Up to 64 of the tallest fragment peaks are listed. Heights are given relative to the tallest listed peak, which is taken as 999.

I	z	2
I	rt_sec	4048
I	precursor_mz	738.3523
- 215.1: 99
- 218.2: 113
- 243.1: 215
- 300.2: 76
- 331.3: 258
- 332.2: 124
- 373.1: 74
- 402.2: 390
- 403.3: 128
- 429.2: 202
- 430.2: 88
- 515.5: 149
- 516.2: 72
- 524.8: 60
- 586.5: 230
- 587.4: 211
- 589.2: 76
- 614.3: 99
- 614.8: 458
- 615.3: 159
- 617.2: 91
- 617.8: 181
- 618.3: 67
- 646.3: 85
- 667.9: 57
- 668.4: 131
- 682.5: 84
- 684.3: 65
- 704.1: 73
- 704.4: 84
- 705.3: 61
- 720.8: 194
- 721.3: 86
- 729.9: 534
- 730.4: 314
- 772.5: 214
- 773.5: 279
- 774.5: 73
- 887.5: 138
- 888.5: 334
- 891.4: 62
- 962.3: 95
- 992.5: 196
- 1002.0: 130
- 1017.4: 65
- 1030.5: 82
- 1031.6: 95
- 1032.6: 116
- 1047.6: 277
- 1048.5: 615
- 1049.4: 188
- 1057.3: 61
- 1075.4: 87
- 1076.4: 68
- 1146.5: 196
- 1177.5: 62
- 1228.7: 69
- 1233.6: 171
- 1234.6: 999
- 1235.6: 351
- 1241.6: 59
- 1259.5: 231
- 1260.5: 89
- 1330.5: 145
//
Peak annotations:
215.1	a2
218.2	y2
243.1	b2
300.2	b3
331.3	y3
402.2	y4
403.3	y4 isotope
429.2	b4
515.5	y5
586.5	y6
589.2	b5
617.8	y12²⁺
704.4	b6
772.5	y8
887.5	y9
1030.5	y10-NH3
1047.6	y10
1233.6	y12
1241.6	b12-NH3
Match: LEGEC(cam)DGEALALAK
Confidence: 99%
Mods: carbamidomethylation on C5 | Chemical formula: C61H102N16O24S | Intensity explained: 29% | Cleavages seen: 10 of 13 | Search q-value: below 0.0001 | Protein match: Rab GDP dissociation inhibitor (AB1Y20_003888, A0AB34J913) | Position in protein: 409-422 | Observed mass: 1474.690 Da | Residues whose order the peaks leave open: L1-E2, G7-E8, A13-K14

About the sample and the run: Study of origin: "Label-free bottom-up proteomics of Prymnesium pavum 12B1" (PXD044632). This one is from Prymnesium parvum. Sample details: strain: 12B1; material: lyophilized cell pellet; extract: tryptic peptides (urea/SDS lysate). The sample was digested using trypsin. Acquisition: CID on Orbitrap Fusion. Low-resolution MS/MS; allow 0.5 m/z on fragment masses.